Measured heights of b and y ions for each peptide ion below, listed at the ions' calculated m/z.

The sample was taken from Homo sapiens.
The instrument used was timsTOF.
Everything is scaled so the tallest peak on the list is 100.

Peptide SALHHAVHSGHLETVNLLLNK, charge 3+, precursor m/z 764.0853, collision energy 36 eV
• 374.240 — 89 y3
• 409.219 — 59 b4
• 487.324 — 31 y4
• 546.278 — 24 b5
• 567.781 — 62 b11(2+)
• 600.408 — 100 y5
• 617.315 — 41 b6
• 624.323 — 63 b12(2+)
• 688.845 — 62 b13(2+)
• 714.451 — 69 y6
• 716.384 — 16 b7
• 719.407 — 85 y13(2+)
• 739.368 — 54 b14(2+)
• 813.519 — 75 y7
• 837.470 — 84 y15(2+)
• 845.924 — 44 b16(2+)
• 853.443 — 7 b8
• 872.989 — 86 y16(2+)
• 902.466 — 80 b17(2+)
• 940.475 — 18 b9
• 941.518 — 41 y17(2+)
• 959.008 — 50 b18(2+)
• 997.496 — 6 b10
• 1010.048 — 41 y18(2+)
• 1015.550 — 81 b19(2+)
• 1043.609 — 31 y9
• 1134.555 — 21 b11
• 1156.694 — 23 y10

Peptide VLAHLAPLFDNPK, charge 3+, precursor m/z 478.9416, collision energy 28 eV
• 244.166 — 43 y2
• 351.719 — 55 b7(2+)
• 358.208 — 65 y3
• 415.724 — 78 y7(2+)
• 421.256 — 52 b4
• 473.235 — 100 y4
• 534.340 — 40 b5
• 576.314 — 46 y10(2+)
• 605.377 — 51 b6
• 611.833 — 63 y11(2+)
• 620.304 — 100 y5
• 733.388 — 64 y6
• 815.514 — 74 b8
• 830.441 — 53 y7
• 901.478 — 60 y8
• 1014.562 — 67 y9
• 1222.658 — 7 y11

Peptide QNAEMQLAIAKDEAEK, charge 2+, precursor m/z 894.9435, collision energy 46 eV
• 243.109 — 74 b2
• 314.146 — 73 b3
• 443.188 — 100 b4
• 574.229 — 54 b5
• 886.409 — 62 b8
• 1346.698 — 22 y12

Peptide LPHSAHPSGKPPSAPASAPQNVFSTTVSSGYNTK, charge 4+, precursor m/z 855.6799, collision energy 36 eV
• 362.203 — 75 y3
• 506.770 — 100 b10(2+)
• 529.262 — 52 y10(2+)
• 582.288 — 43 y5
• 643.331 — 46 b6
• 669.320 — 56 y6
• 756.352 — 63 y7
• 845.937 — 70 b18(2+)
• 855.421 — 91 y8
• 956.468 — 62 y9
• 958.492 — 49 b20(2+)
• 1012.532 — 18 b10
• 1015.514 — 83 b21(2+)
• 1057.516 — 52 y10
• 1065.048 — 77 b22(2+)
• 1138.582 — 85 b23(2+)
• 1144.548 — 24 y11
• 1291.616 — 42 y12

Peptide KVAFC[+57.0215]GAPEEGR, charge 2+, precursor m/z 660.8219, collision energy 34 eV
• 232.140 — 100 y2
• 587.278 — 75 y5
• 658.315 — 54 y6
• 715.337 — 79 y7
• 734.365 — 10 b7
• 875.368 — 43 y8
• 1022.436 — 60 y9
• 1089.503 — 70 b10
• 1093.473 — 37 y10
• 1192.542 — 45 y11